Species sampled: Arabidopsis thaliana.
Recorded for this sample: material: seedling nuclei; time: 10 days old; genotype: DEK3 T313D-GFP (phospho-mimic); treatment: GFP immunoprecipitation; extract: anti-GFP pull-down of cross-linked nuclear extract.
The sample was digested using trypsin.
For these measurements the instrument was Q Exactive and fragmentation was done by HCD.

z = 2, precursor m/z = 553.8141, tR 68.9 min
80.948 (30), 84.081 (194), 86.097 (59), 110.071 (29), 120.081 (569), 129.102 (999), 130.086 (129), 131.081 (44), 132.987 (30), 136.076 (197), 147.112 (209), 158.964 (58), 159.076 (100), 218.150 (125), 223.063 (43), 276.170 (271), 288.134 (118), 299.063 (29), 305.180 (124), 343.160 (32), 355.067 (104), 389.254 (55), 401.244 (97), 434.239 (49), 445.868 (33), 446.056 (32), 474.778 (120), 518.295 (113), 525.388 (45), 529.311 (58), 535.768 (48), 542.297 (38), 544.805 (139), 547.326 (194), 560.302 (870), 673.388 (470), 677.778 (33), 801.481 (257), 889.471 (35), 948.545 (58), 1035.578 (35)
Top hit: ASFKLPSASAK
Posterior probability: 99%
Runners-up: nothing close
Modified residues: none | Chemical formula: C50H83N13O15 | Cleavages seen: 8 of 10 | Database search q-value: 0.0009
Assigned peaks: 84.081 = K-NH3 immonium, 86.097 = L/I immonium, 120.081 = F immonium, 129.102 = y1-H2O, 130.086 = y1-NH3, 131.081 = a2, 147.112 = y1, 159.076 = b2, 218.150 = y2, 276.170 = int FK, 288.134 = b3-H2O, 305.180 = y3, 343.160 = int PSAS, 389.254 = int FKL, 401.244 = y8(2+), 434.239 = b4, 474.778 = y9(2+), 518.295 = y10(2+), 529.311 = b5-H2O, 542.297 = y6-H2O, 544.805 = precursor-H2O(2+), 547.326 = b5, 560.302 = y6, 673.388 = y7, 801.481 = y8, 889.471 = b9, 948.545 = y9, 1035.578 = y10